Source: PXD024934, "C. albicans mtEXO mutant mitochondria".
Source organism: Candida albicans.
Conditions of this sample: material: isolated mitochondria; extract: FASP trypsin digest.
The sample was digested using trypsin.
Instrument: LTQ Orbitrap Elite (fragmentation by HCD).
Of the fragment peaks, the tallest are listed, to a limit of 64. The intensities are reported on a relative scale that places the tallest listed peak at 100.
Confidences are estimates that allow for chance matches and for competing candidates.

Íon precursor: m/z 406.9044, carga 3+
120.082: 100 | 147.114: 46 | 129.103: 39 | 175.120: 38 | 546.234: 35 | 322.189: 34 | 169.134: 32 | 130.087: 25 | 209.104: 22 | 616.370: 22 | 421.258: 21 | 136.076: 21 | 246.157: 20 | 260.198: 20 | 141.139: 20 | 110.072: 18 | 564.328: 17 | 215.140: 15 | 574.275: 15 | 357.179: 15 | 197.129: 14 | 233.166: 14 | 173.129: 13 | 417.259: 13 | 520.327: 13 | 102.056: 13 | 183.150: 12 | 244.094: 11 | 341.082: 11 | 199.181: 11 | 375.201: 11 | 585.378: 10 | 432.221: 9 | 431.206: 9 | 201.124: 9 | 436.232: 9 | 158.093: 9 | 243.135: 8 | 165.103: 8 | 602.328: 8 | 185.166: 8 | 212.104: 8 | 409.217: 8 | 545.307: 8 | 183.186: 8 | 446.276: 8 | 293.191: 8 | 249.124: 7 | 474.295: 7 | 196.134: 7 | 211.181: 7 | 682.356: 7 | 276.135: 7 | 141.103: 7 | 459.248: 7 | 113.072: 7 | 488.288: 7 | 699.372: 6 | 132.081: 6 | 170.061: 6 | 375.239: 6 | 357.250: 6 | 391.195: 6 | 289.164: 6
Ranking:
  AHLVVPNLEAR, very high
PTMs: none
Chemical formula: C54H91N17O15
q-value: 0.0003
Protein match: alpha-mannosidase (AMS1, Q5AF38)
Position in protein: 189-199
Measured neutral mass: 1217.691 Da
Order not fixed by the main ion series: A1-H2
Annotated peaks:
ion	m/z
imm. E	102.056
imm. H	110.072
y1-NH3	158.093
y1	175.120
b2	209.104
y2	246.157
b3	322.189
int. NLE	357.179
y3	375.201
b4	421.258
y4	488.288
b5	520.327
y5	602.328
y6-NH3	682.356